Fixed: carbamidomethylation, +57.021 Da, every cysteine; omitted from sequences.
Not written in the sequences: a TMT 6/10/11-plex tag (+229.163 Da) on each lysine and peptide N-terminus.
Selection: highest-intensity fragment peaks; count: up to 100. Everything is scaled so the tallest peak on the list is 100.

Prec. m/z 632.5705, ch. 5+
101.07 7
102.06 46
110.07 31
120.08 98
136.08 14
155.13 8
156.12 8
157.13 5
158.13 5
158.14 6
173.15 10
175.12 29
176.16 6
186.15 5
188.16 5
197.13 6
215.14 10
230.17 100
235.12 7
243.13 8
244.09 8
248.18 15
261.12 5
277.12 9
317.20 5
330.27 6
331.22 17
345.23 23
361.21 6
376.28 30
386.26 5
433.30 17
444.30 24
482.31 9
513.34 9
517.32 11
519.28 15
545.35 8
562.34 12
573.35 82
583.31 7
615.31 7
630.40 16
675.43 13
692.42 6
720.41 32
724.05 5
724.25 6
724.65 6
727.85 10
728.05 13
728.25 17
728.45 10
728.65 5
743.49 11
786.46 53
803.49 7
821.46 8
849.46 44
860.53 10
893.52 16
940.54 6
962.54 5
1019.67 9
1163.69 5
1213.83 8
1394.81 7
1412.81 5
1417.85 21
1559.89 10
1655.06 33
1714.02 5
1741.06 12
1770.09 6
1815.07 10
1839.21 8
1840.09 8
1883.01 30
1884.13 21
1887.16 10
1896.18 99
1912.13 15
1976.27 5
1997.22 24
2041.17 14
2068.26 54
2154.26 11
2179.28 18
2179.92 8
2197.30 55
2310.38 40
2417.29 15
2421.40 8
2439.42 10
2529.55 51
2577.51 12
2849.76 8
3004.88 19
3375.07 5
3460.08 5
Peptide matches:
1) TLEFELEALNDKKHQLEGK	0.99
PTMs: only the fixed ones; Monoisotopic mass: 3157.8158 Da; Mass error: +0.1 ppm; Bond coverage: 17 of 18; Source protein: Intersectin-1 (ITSN1, Q15811); Taxon: Homo sapiens; Precursor neutral mass: 3157.816 Da
Identified fragments: Imm-Q (101.07) | Imm-E (102.06) | Imm-H (110.07) | Imm-F (120.08) | int. LE-CO (215.14) | intact tag (230.17) | int. LE (243.13) | int. EF (277.12) | b1 (331.22) | y1 (376.28) | y2 (433.30) | b2 (444.30) | a3 (545.35) | y3 (562.34) | b3 (573.35) | y4 (675.43) | a4 (692.42) | b4 (720.41) | y5-NH3 (786.46) | y5 (803.49) | a5 (821.46) | b5 (849.46) | y6 (940.54) | b6 (962.54) | y8 (1655.06) | y9 (1770.09) | y10 (1884.13) | y11 (1997.22) | y12 (2068.26) | y13-H2O (2179.28) | y13 (2197.30) | y14 (2310.38) | y15-H2O (2421.40) | y15 (2439.42)

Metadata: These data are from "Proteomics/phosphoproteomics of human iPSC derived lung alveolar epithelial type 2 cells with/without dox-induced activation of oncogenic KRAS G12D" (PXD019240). Species of origin: Homo sapiens. Sample conditions: strain: iPSC line with NKX2-1 GFP and SFTPC tdTomato reporters; material: iPSC-derived alveolar epithelial type 2 cells; genotype: doxycycline-inducible KRAS G12D in AAVS1; extract: whole proteome; tmt mix: doxycycline vs vehicle. Proteolytic enzyme: trypsin. The spectra were recorded on Q Exactive HF-X. Where isotope peaks gave a fragment's charge, it was converted to its singly charged m/z.